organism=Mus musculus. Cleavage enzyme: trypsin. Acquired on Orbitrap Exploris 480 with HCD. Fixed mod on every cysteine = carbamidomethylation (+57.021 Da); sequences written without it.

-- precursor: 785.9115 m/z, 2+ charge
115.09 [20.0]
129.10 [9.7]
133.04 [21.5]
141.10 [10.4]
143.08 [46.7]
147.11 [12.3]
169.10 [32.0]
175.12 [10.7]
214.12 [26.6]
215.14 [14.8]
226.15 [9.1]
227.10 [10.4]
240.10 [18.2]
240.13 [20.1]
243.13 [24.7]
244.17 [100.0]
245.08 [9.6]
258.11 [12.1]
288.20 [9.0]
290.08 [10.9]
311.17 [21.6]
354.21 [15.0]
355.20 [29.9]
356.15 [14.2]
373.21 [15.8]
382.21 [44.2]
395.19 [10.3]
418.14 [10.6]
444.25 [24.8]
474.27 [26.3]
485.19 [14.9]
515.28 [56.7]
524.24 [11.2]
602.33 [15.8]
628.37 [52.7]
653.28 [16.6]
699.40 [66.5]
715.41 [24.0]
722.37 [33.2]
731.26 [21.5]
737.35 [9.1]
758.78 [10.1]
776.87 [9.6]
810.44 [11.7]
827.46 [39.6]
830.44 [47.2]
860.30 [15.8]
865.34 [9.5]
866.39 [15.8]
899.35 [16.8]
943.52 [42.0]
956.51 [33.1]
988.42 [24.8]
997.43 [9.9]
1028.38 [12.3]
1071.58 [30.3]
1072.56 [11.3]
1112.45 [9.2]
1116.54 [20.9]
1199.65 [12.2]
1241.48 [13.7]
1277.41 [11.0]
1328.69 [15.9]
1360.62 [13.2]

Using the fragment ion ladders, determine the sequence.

The precursor's neutral mass is 1569.808 Da, given m/z 785.9115 and charge 2+.

y series, C-terminal end first, starting from the mass of water plus a proton (19.018):
y1 175.12: +156.10 = R
y2 288.20: +113.08 = L/I
y(n) 474.27: +186.07 = perhaps W, or A + D, or E + G (order unknown)
y(n) 602.33: +128.06 = Q
y(n) 715.41: +113.08 = L/I
y(n) 830.44: +115.03 = D
y(n) 943.52: +113.08 = L/I
y(n) 1071.58: +128.06 = Q
y(n) 1199.65: +128.07 = Q
y(n) 1328.69: +129.04 = E
What remains between the final y ion and the whole peptide (MH+)? 242.13 = perhaps E + L/I, or K + N (order unknown)

Reading, N- to C-terminus: (242.13 Da)EQQLDLQ(186.07 Da)LR (unresolved stretches are given as masses). I and L are not distinguished.

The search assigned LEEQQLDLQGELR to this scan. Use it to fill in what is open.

Gap 242.13 -> LE (242.127)
Gap 186.07 -> GE (186.064)
Peptide mass: 1569.800 Da (calculated).

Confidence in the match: 99%
Labelled peaks:
175.12: y1 +R
288.20: y2 +L
474.27: y4 +GE
602.33: y5 +Q
715.41: y6 +L
830.44: y7 +D
943.52: y8 +L
1071.58: y9 +Q
1199.65: y10 +Q
1328.69: y11 +E
243.13: b2 +LE
215.14: a2
Looks chimeric with: AAAPAPEEEMDECEQALAAEPK, charge 3, m/z 786.35; its peaks: b2 143.08, y1 147.11, b3 214.12, y2 244.17, b4 311.17, y3 373.21, b5 382.21, y4 444.25, y5 515.28, y6 628.37, y7 699.40, b8 737.35, y8 827.46, b9 866.39, y9 956.51, b10 997.43, y10 1116.54